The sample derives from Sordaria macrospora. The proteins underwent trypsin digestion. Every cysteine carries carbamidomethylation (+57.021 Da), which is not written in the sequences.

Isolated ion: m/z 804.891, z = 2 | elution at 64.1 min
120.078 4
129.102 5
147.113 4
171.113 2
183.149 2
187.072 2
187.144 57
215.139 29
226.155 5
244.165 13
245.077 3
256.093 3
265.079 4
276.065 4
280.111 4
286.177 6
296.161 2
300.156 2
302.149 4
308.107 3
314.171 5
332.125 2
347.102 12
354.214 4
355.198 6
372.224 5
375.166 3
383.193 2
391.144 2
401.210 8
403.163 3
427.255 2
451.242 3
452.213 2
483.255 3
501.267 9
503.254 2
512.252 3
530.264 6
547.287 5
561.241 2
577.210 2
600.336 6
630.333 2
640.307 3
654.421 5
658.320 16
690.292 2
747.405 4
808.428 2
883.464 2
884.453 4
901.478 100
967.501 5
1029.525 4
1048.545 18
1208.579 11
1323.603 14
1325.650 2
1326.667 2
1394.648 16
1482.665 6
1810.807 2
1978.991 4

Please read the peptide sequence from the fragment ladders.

Precursor m/z 804.891 at 2+ works out to 1607.767 Da neutral mass.

y ions in order from the C-terminus, measured from water plus a proton (19.018):
y1 147.113: +128.095 = K
y2 244.165: +97.052 = P
y3 372.224: +128.059 = Q
y4 501.267: +129.043 = E
y5 600.336: +99.069 = V
y6 747.405: +147.069 = F
y8 901.478: +154.073 = a gap, perhaps G + P
y9 1048.545: +147.067 = F
y10 1208.579: +160.034 = C(+57.02)
y11 1323.603: +115.024 = D
y12 1394.648: +71.045 = A
Last y -> MH+ (whole peptide): 214.13 = a gap, perhaps L/I + T

b ladder (N-terminus first), start = proton (1.007):
b2 215.139: +214.132 = a gap, perhaps L/I + T
b3 286.177: +71.038 = A

The steps fix {214.132}ADCF{154.073}FVEQPK, where a mass stands for residues that they leave open.

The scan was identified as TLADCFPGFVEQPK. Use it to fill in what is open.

- TL: calculated 214.132, observed 214.132
- PG: calculated 154.074, observed 154.073
Peptide mass: 1607.765 Da (calculated).

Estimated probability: 0.99
Ions assigned:
129.102  y_1-H2O
147.113  y_1
187.072  internal-AD
187.144  a_2
215.139  b_2
226.155  y_2-H2O
244.165  y_2
276.065  internal-DC
280.111  internal-CF-CO
286.177  b_3
300.156  internal-LAD
302.149  internal-FPG
308.107  internal-CF
347.102  internal-ADC
354.214  y_3-H2O
355.198  y_3-NH3
372.224  y_3
383.193  b_4-H2O
451.242  y_8++
483.255  y_4-H2O
501.267  y_4
530.264  internal-PGFVE
600.336  y_5
658.320  internal-PGFVEQ
690.292  b_6-H2O
747.405  y_6
883.464  y_8-H2O
884.453  y_8-NH3
901.478  y_8
1048.545  y_9
1208.579  y_10
1323.603  y_11
1394.648  y_12